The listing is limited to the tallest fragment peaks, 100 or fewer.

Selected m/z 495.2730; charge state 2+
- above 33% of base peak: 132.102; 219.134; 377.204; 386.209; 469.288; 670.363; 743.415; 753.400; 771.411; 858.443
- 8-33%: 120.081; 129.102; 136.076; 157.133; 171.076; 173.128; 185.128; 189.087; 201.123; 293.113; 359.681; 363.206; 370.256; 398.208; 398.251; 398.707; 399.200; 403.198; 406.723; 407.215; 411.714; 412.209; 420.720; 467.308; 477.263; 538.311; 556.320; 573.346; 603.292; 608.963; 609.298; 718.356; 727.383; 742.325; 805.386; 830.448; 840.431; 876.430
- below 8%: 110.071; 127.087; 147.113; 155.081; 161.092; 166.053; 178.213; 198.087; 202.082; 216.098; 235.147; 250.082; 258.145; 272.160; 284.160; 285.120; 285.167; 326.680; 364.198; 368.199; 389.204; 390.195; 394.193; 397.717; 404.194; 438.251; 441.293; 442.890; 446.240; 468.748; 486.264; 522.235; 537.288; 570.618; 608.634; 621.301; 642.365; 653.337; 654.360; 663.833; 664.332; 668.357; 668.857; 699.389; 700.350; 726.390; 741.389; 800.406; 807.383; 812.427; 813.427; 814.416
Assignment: RQIASNTSL
Estimated probability: 0.99
Modified residues: none | Elemental formula: C40H72N14O15 | Share of listed intensity explained: 59% | Protein's organism: Homo sapiens
Labelled peaks:
* 670.36 = b6
* 771.41 = b7
* 219.13 = y2
* 377.20 = b7-H2O^2
* 858.44 = b8
* 469.29 = b4
* 743.42 = a7
* 753.40 = b7-H2O
* 132.10 = y1
* 386.21 = b7^2
* 556.32 = b5
* 840.43 = b8-H2O
* 420.72 = b8-H2O^2
* 398.25 = b3
* 185.13 = internal-IA
* 830.45 = a8
* 157.13 = internal-IA-CO
* 171.08 = internal-TS-H2O
* 370.26 = a3
* 189.09 = internal-TS
* 201.12 = y2-H2O
* 538.31 = b5-H2O
* 441.29 = a4
* 642.37 = a6
* 285.17 = b2
* 326.68 = b6-H2O^2
* 198.09 = internal-NT-H2O
* 202.08 = internal-SN
* 235.15 = b4^2
* 486.26 = precursor-H2O^2
* 216.10 = internal-NT
* 653.34 = b6-NH3
* 161.09 = internal-TS-CO
* 272.16 = internal-IAS

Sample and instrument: The sample was sourced from Homo sapiens. Sample details: extract: HLA-I bound peptides (immunoprecipitation). Measurement was carried out with no protease digestion. Recorded with HCD fragmentation (instrument: Orbitrap Fusion Lumos).